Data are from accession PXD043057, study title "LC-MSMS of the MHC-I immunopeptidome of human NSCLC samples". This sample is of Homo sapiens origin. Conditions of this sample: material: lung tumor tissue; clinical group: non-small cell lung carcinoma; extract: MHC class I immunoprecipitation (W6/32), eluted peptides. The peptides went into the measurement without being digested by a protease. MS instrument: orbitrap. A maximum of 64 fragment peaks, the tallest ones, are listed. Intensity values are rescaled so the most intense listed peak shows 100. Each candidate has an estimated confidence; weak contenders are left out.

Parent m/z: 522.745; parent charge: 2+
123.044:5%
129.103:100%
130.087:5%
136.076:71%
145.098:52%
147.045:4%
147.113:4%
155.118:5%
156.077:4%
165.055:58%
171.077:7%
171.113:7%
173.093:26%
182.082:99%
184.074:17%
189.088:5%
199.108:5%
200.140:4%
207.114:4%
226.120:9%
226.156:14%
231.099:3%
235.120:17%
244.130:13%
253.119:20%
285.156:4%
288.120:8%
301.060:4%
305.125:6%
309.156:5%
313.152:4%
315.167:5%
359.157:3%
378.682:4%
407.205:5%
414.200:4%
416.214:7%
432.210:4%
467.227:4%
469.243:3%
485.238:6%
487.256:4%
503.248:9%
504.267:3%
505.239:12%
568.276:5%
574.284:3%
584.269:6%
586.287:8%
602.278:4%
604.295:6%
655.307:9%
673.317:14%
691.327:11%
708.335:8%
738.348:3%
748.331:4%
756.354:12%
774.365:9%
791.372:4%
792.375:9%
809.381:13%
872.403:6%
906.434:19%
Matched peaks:
mz,ion
136.08,Imm-Y
145.10,a2+
171.08,int(ST-H2O)
173.09,b2+
182.08,y1+
189.09,int(ST)
244.13,int(DK)
253.12,y2+
288.12,b3+
315.17,int(ADK)
416.21,b4+
432.21,b9++
485.24,b5-H2O+
503.25,b5+
586.29,b6-H2O+
604.30,b6+
673.32,b7-H2O+
691.33,b7+
774.37,b8-H2O+
792.38,b8+
872.40,y8+
Best match: TADKSTSTAY
Confidence in the match: 0.99
Modified residues: none; Calculated monoisotopic mass: 1043.4771 Da; Backbone bonds with an ion: 8 of 9; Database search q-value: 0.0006; Measured neutral mass: 1043.475 Da